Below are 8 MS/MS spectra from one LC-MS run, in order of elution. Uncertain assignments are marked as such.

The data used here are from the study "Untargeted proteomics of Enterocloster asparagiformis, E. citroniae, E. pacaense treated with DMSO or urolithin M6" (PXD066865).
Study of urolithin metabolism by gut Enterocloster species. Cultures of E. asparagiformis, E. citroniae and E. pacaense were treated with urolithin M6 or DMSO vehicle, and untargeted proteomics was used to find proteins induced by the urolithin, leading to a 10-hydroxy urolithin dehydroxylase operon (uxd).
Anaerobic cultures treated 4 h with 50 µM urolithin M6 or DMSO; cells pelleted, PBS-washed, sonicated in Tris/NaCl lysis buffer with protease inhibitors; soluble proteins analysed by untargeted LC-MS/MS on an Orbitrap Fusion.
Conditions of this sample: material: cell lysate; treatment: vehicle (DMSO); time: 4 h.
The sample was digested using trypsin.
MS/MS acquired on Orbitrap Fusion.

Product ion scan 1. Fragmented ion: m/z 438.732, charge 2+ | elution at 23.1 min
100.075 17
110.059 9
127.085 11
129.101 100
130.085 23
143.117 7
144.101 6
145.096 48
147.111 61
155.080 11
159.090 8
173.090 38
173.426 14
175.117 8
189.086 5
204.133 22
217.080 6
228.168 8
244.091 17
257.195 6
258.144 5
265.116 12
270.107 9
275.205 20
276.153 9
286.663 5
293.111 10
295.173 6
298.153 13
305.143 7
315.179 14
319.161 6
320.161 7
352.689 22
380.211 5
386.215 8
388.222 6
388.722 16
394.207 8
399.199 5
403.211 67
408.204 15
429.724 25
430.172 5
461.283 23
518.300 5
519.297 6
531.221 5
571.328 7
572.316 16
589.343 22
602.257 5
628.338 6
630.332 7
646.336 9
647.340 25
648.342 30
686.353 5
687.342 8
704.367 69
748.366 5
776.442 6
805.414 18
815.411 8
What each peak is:
129.101	y1-H2O+
704.367	y5+
403.211	y6++
147.111	y1+
145.096	a2+
173.090	b2+
429.724	p-H2O++
461.283	y3+
130.085	y1-NH3+
589.343	y4+
352.689	y5++
275.205	y2+
805.414	y6+
244.091	int DQ
572.316	y4-NH3+
315.179	int WK
155.080	b2-H2O+
270.107	b3-H2O+
394.207	y6-H2O++
159.090	immonium W
687.342	y5-NH3+
571.328	y4-H2O+
257.195	y2-H2O+
295.173	y4++
217.080	int TD
286.663	y4-NH3++
430.172	int DQW
189.086	int TD-CO
686.353	y5-H2O+
602.257	b5+
Ranking:
  ATDQWKK | 0.95
Modified residues: none; Backbone bonds with an ion: 6 of 6; Precursor neutral mass: 875.449 Da; Stretches of unproven order: none

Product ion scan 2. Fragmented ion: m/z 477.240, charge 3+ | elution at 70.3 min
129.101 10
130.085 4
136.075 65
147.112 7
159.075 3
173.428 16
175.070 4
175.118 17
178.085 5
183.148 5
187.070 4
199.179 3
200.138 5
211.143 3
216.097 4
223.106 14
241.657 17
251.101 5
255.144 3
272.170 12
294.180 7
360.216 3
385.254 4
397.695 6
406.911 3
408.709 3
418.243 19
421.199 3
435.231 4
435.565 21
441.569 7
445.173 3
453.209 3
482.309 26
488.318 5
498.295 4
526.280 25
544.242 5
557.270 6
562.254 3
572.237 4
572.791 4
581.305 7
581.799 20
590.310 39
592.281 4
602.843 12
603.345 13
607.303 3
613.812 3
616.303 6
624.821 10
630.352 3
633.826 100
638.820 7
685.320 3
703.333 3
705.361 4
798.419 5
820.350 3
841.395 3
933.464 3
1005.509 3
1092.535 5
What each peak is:
633.826	y10++
136.075	immonium Y
590.310	y9++
526.280	y8++
581.799	y9-NH3++
418.243	y6++
175.118	y1+
223.106	a2+
624.821	y10-H2O++
581.305	y9-H2O++
251.101	b2+
705.361	y5-NH3+
592.281	y4-NH3+
216.097	int SQ
453.209	y3+
Ranking:
  YSQTDLIRYDR | 0.95
Modified residues: none; Backbone bonds with an ion: 6 of 10; Source protein: Sulfite reductase, subunit A (asrA, C0D1V9); Precursor neutral mass: 1428.698 Da; Stretches of unproven order: T4-D5, L6-R8, Y9-D10

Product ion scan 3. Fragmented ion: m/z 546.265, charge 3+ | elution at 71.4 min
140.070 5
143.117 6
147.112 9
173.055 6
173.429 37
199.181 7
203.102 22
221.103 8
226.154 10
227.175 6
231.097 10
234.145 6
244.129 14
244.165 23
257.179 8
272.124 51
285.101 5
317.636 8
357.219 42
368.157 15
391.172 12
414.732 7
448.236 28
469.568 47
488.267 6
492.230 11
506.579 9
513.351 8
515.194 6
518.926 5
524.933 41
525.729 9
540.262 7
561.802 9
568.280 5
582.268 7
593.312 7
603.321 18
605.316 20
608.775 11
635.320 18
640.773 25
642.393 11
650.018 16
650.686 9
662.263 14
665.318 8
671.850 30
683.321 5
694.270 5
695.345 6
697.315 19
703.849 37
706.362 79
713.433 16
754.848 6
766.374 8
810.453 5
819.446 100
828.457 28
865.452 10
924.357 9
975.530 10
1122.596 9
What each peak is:
469.568	y11+++
357.219	y6++
524.933	p-CH4SO+++
703.849	y11++
671.850	y11-CH4SO++
828.457	y7+
640.773	b10++
244.165	y2+
203.102	a2+
697.315	b11++
603.321	y10-CH4SO++
635.320	y10++
713.433	y6+
368.157	b3+
662.263	b5+
642.393	y5+
226.154	y2-H2O+
975.530	y8+
231.097	b2+
147.112	y1+
561.802	y9++
924.357	b7+
1122.596	y9+
257.179	y4++
513.351	y4+
540.262	p-H2O+++
414.732	y7++
515.194	b4+
488.267	y8++
810.453	y7-H2O+
Ranking:
  TEHM(+15.99)FFDAERIPK | 0.99
Modified residues: oxidation on M4; Backbone bonds with an ion: 11 of 12; Precursor neutral mass: 1635.773 Da; Stretches of unproven order: T1-E2

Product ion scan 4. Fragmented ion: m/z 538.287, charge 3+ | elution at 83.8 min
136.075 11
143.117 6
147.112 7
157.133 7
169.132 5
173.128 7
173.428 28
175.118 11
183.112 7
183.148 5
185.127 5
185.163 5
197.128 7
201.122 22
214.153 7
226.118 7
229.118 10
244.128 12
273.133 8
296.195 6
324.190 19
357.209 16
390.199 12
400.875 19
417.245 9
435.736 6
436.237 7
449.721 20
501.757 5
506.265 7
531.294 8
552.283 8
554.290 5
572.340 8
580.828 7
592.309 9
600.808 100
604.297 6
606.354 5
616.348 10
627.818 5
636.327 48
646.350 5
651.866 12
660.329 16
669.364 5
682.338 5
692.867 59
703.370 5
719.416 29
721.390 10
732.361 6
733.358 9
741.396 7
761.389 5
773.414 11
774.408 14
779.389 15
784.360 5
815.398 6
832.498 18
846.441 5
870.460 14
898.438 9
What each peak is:
600.808	y9++
692.867	y11++
636.327	y10++
201.122	a2+
324.190	b3-H2O+
660.329	y5+
175.118	y1+
229.118	b2+
417.245	y3+
552.283	y8++
501.757	y7++
627.818	y10-NH3++
Ranking:
  EVIAPTWRQDLER | 0.99
Modified residues: none; Backbone bonds with an ion: 8 of 12; Precursor neutral mass: 1611.839 Da; Stretches of unproven order: E1-V2, W7-R8, Q9-D10, L11-E12

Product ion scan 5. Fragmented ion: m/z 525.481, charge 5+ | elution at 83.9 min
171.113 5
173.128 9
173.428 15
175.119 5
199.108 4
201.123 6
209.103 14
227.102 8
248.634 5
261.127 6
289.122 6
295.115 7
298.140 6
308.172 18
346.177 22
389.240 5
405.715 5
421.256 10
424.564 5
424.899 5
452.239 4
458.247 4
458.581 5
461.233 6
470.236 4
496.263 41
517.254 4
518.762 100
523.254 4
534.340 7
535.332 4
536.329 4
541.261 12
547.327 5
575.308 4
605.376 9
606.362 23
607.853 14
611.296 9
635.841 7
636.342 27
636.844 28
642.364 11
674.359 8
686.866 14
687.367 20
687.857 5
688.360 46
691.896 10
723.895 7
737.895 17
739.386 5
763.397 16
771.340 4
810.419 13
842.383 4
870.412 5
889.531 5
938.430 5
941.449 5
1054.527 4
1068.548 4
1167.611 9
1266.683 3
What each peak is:
518.762	y9++
688.360	b13++
496.263	y4+
346.177	y9+++
308.172	b3+
737.895	b14++
607.853	b12++
209.103	b2+
810.419	y7+
541.261	int PEAKD
421.256	b4+
605.376	b6+
227.102	int PE
534.340	b5+
461.233	y8-H2O++
298.140	int PEA
889.531	b9+
405.715	y7++
175.119	y1+
248.634	y4++
739.386	y6+
575.308	y10++
470.236	y8++
199.108	int PE-CO
Ranking:
  AHVILAGARPIDC[+58.0055]VIPEAKDPSHR | 0.90
Source protein: Tryptophanase (ABID13_005285, A0A3E2VBV3); Precursor neutral mass: 2622.369 Da

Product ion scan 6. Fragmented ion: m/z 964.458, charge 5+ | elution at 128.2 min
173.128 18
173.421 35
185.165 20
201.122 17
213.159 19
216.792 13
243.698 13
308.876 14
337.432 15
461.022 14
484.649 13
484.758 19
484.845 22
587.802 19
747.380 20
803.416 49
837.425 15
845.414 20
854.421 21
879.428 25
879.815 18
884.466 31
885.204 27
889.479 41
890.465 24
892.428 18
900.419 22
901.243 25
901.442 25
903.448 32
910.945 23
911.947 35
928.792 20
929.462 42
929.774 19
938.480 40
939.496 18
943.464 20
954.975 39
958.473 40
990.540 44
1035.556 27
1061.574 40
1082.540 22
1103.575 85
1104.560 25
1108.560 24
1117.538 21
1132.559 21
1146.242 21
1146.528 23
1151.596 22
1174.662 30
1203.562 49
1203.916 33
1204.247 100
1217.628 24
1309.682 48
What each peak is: -
Ranking: no peptide assigned
Precursor neutral mass: 4817.254 Da

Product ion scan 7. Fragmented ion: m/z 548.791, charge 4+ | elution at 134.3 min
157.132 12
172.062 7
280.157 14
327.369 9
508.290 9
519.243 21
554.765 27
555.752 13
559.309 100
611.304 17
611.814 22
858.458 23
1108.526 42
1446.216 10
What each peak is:
559.309	y5+
1108.526	b9+
554.765	b9++
858.458	y8+
519.243	b8++
611.304	b10++
280.157	y5++
Ranking:
  LYRPFC[+58.0055]AQALIDAIPDTVK | 0.90
Source protein: Pyruvate:ferredoxin oxidoreductase (nifJ, A0A3E2VL12); Precursor neutral mass: 2191.135 Da

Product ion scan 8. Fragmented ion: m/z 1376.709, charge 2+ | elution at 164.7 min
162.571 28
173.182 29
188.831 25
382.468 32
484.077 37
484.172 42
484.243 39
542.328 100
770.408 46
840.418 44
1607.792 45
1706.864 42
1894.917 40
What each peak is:
542.328	y5+
1607.792	y15+
1706.864	y16+
Ranking:
  LYPTAC[+58.0055]ILLVDTYDTLNSGVPNAIK | 0.60
Precursor neutral mass: 2751.403 Da